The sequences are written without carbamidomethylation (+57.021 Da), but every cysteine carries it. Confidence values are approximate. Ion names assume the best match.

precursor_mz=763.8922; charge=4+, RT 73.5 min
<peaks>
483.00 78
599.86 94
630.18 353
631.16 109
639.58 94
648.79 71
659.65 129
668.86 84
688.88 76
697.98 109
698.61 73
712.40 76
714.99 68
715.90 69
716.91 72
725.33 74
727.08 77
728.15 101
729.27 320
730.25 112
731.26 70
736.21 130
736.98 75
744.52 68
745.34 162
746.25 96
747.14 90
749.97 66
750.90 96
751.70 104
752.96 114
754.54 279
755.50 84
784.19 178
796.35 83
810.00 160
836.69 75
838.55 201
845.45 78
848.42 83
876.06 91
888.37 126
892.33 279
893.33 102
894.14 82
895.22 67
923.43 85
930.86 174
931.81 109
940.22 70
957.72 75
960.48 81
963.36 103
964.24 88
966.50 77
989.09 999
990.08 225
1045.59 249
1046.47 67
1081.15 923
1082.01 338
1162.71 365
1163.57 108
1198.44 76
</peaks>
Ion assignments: 483.00 is y4 | 630.18 is y5 | 631.16 is y5 isotope | 639.58 is b11++ | 688.88 is b12++ | 729.27 is y6 | 730.25 is y6 isotope | 796.35 is b7 | 810.00 is b14++ | 838.55 is b15++ | 888.37 is y16++ | 892.33 is y7 | 893.33 is y7 isotope | 963.36 is y8 | 989.09 is b18++ | 1045.59 is b19++ | 1081.15 is b20++ | 1162.71 is b21++ or b10
Leading candidate: VGWARPELRPDVELGADDLAYVFNGHR - 99%
PTMs: none; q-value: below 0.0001; Residues whose order the peaks leave open: V1-E7, L8-D11, E13-L14, A16-D18, N24-R27

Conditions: Proteins were digested with trypsin. MS/MS fragmentation: CID. Low-resolution MS/MS; allow 0.5 m/z on fragment masses.